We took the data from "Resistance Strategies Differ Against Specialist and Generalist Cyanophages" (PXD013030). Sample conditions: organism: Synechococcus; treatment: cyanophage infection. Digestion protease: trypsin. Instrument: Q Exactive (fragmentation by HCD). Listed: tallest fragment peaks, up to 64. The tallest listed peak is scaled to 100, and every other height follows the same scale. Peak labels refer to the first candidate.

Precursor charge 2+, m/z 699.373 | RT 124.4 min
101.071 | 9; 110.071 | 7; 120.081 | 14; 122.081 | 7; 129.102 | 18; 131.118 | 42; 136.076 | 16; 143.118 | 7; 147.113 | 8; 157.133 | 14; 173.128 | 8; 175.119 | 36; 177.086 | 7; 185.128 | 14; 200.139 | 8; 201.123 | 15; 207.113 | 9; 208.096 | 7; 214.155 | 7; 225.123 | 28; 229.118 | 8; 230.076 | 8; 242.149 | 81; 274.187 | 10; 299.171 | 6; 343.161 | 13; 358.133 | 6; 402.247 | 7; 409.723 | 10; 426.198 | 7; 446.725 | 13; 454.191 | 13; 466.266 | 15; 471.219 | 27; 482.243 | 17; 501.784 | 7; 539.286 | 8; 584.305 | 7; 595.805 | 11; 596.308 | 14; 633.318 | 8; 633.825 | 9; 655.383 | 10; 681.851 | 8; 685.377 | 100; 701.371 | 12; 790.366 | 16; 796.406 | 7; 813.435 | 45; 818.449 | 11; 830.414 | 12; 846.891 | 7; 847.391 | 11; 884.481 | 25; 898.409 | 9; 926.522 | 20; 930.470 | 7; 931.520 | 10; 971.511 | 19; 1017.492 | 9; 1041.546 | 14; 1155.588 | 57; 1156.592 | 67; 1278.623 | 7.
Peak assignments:
mz,ion
175.12,y1+ +R
884.48,y8+
971.51,y9+ +S
1156.59,y11+ +GQ
242.15,b2+ +LQ
299.17,b3+ +G
633.83,y12-H2O++
225.12,b2-NH3+
214.16,a2+
101.07,imm(Q)
Peptide call: LQGQSPDLAEALR
Posterior probability: 90%
PTMs: none
Share of listed intensity explained: 27%
Cleavages seen: 5 of 12
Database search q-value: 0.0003
Stretches of unproven order: L1-Q2, P6-L12
Probable second peptide in the scan: LQNDIQPWQVR, 2+, precursor 698.87. Ions: y2+ 274.19, y3+ 402.25, b4+ 471.22, b5+ 584.31, y5+ 685.38, y6+ 813.44, y7+ 926.52, y8+ 1041.55, y9+ 1155.59